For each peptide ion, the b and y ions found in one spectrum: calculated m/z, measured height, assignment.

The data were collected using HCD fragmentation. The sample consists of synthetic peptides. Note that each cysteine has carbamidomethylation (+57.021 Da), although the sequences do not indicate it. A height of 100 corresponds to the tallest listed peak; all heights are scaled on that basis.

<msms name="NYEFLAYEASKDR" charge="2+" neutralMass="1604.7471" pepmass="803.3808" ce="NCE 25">
<x>1431.64 1328.65 1199.61 1052.54 1030.45 939.45 901.41 868.42 746.36 738.35 705.35 667.31 664.83 600.31 576.31 554.22 505.27 470.23 418.24 407.16 290.15 278.11 175.12</x>
<I>13 40 55 52 5 100 2 74 17 15 30 19 43 21 18 31 11 2 3 57 3 46 15</I>
<assignment>"b12+" "y11+" "y10+" "y9+" "b8+" "y8+" "b7+" "y7+" "y12++" "b6+" "y6+" "b5+" "y11++" "y10++" "y5+" "b4+" "y4+" "y8++" "y3+" "b3+" "y2+" "b2+" "y1+"</assignment>
</msms>

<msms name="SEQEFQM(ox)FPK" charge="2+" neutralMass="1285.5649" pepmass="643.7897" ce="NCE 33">
<x>1070.50 942.44 813.40 666.33 621.25 538.27 535.75 474.18 407.20 391.23 345.14 244.17 217.08 147.11</x>
<I>15 31 49 30 2 37 2 10 8 44 22 100 60 24</I>
<assignment>"y8+" "y7+" "y6+" "y5+" "b5+" "y4+" "y8++" "b4+" "y6++" "y3+" "b3+" "y2+" "b2+" "y1+"</assignment>
</msms>

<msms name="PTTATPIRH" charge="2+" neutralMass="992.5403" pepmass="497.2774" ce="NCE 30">
<x>896.49 838.48 795.45 694.40 623.36 522.31 448.75 371.19 300.16 199.11 156.08</x>
<I>64 12 100 46 52 77 13 18 14 48 17</I>
<assignment>"y8+" "b8+" "y7+" "y6+" "y5+" "y4+" "y8++" "b4+" "b3+" "b2+" "y1+"</assignment>
</msms>

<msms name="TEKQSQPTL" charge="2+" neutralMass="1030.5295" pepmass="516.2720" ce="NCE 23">
<x>930.49 900.44 801.45 799.39 702.34 673.35 574.28 545.29 487.25 458.26 450.72 400.20 359.19 351.67 330.20 233.15 231.10 132.10</x>
<I>1 5 27 2 80 2 7 1 5 4 37 7 2 5 100 7 19 4</I>
<assignment>"y8+" "b8+" "y7+" "b7+" "b6+" "y6+" "b5+" "y5+" "b4+" "y4+" "b8++" "b7++" "b3+" "b6++" "y3+" "y2+" "b2+" "y1+"</assignment>
</msms>

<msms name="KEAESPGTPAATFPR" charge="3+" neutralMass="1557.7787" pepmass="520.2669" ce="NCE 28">
<x>968.47 800.38 759.41 699.33 662.36 642.31 591.32 545.26 520.29 484.74 458.22 449.22 430.73 419.24 400.69 380.21 350.17 272.17 258.14 210.12 175.12</x>
<I>1 30 39 17 31 2 39 12 42 2 4 6 2 9 6 100 1 5 1 1 1</I>
<assignment>"b10+" "b8+" "y7+" "b7+" "y6+" "b6+" "y5+" "b5+" "y4+" "b10++" "b4+" "b9++" "y8++" "y3+" "b8++" "y7++" "b7++" "y2+" "b2+" "y3++" "y1+"</assignment>
</msms>